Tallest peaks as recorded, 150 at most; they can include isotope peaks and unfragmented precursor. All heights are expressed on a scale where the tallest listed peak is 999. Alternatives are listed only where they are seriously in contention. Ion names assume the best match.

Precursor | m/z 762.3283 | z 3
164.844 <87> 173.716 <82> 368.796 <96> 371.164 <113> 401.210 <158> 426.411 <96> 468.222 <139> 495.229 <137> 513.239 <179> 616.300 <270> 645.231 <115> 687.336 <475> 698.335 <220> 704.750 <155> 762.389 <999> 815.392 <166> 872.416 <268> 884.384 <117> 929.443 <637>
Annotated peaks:
  401.21 y3
  616.30 y5
  687.34 y6
  815.39 y8
  872.42 y9
  929.44 y10
  371.16 b6
  513.24 b8
  884.38 b13
  495.23 b8-H2O
First choice: AGGGGAAAAGGADGGGDDAGGGAATNPER [90%]
Elemental formula: C87H137N33O40
Theoretical neutral mass: 2283.9701 Da
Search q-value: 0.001
Protein match: Uncharacterized protein (CHLRE_10g425700v5, A0A2K3D9G6)

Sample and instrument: Sample species: Chlamydomonas reinhardtii. The peptides result from digestion with trypsin. Analysis was carried out on Q Exactive HF.